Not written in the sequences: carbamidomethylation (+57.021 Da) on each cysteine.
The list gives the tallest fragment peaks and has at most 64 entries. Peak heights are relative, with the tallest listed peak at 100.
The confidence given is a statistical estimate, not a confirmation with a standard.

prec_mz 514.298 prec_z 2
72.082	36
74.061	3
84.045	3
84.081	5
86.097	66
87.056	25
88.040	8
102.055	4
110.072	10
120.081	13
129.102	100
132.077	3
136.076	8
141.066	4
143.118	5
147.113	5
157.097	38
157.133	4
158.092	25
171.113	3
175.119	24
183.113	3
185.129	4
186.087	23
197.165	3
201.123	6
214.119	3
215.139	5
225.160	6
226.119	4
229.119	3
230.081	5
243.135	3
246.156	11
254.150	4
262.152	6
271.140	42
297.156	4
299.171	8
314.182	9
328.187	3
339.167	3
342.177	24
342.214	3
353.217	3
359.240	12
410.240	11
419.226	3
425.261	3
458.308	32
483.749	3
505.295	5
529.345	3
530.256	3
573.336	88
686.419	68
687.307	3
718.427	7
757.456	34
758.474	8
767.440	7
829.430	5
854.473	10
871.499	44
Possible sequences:
* GVNAIDVLAR (almost certain)
Calculated mass: 1026.5822 Da
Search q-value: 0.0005
Stretches of unproven order: G1-V2
Peak annotations:
ion	m/z
y1	175.119
y2	246.156
y3	359.240
y4	458.308
y5	573.336
y6	686.419
y7	757.456
y8	871.499
b2	157.097
b3	271.140
b4	342.177
y1-NH3	158.092
y3-NH3	342.214
y8-NH3	854.473
a2	129.102
a4	314.182
p-H2O++	505.295
internal AI-CO	157.133
internal AI	185.129
internal NA	186.087
internal ID-CO	201.123
internal VN	214.119
internal ID	229.119
internal NAI	299.171
internal IDV	328.187
imm V	72.082
imm L/I	86.097
imm N	87.056
imm D	88.040

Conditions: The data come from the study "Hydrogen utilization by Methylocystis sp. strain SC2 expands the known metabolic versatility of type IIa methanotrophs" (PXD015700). Organism(s): Methylocystis hydrogenophila. Sample details: strain: SC2; material: cells. The digest was prepared with trypsin. The mass spectrometer was Q Exactive.